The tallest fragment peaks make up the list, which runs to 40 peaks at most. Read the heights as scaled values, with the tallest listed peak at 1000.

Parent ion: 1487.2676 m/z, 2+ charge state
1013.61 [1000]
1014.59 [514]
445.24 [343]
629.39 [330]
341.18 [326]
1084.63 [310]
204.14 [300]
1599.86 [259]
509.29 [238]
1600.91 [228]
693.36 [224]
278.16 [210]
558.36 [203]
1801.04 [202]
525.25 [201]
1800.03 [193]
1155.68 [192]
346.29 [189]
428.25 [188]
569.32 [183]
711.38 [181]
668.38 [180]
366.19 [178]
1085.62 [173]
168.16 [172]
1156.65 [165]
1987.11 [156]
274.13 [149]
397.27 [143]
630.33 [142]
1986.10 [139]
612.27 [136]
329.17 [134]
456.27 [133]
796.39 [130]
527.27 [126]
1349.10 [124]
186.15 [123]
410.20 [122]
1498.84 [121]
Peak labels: 346.29 is y3 +QAK | 445.24 is y4 +V | 558.36 is y5 +L | 629.39 is y6 +A | 1013.61 is y10 | 1084.63 is y11 +A | 1155.68 is y12 +A | 1498.84 is y15 +TNQ | 1599.86 is y16 +T | 1800.03 is y18 +TV | 1986.10 is y20 +SV | 1349.10 is y27^2 | 278.16 is b2 +YN | 329.17 is y3-17 | 428.25 is y4-17 | 630.33 is y6 iso1 | 1014.59 is y10 iso1 | 1085.62 is y11 iso1 | 1156.65 is y12 iso1 | 1600.91 is y16 iso1 | 1801.04 is y18 iso1 | 1987.11 is y20 iso1
Leading candidate: YNPSPDQSVSVTVTTNQAAPSSIALVQAK (good, 90%)
Modifications: none
Theoretical neutral mass: 2972.5091 Da
Mass error: +3.9 ppm

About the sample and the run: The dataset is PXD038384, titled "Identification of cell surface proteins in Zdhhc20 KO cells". Sample organism: Mus musculus. Recorded for this sample: material: pancreatic cancer cells; genotype: wild type (parental); extract: cell surface biotinylation enrichment. Enzyme: trypsin. These are HCD spectra acquired on Orbitrap Fusion Lumos. Expect fragment mass errors of up to 0.5 m/z.